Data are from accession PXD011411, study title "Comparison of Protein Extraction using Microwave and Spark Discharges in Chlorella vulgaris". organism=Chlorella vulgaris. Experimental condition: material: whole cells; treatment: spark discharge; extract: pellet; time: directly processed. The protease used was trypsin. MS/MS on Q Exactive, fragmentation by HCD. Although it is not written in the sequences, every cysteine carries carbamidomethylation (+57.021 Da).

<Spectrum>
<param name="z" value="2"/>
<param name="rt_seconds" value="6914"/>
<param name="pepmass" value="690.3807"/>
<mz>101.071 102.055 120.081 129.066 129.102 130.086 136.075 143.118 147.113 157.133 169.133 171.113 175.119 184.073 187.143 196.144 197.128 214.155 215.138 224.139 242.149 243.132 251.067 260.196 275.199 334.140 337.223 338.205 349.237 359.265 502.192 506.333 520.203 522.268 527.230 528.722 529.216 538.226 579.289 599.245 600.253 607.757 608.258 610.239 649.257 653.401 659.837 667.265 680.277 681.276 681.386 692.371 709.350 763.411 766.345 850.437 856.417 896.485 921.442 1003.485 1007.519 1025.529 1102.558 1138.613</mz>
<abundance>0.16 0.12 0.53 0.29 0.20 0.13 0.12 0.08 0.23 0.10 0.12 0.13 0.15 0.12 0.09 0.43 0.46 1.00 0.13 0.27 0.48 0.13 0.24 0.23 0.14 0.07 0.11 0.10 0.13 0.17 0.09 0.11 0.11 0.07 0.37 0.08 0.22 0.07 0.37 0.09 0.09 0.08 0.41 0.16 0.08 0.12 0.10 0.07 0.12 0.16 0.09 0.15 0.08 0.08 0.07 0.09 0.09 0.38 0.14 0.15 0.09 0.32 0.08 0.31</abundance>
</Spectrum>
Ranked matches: {"QIIEGGEFFVLK": "almost certain, 99%"}
Modified residues: none
Formula: C66H102N14O18
Mass error: -2.0 ppm
Explained intensity: 49%
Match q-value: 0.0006
Labelled peaks:
- 101.071: a(1)
- 102.055: immonium E
- 120.081: immonium F
- 129.102: y(1)-H2O
- 130.086: y(1)-NH3
- 147.113: y(1)
- 214.155: a(2)
- 215.138: internal IE-CO
- 224.139: b(2)-H2O
- 242.149: b(2)
- 243.132: internal IE
- 260.196: y(2)
- 334.140: internal GEF
- 337.223: b(3)-H2O
- 338.205: b(3)-NH3
- 359.265: y(3)
- 506.333: y(4)
- 653.401: y(5)
- 709.350: b(7)-H2O
- 856.417: b(8)-H2O
- 896.485: y(8)
- 1003.485: b(9)-H2O
- 1007.519: y(9)-H2O
- 1025.529: y(9)
- 1102.558: b(10)-H2O
- 1138.613: y(10)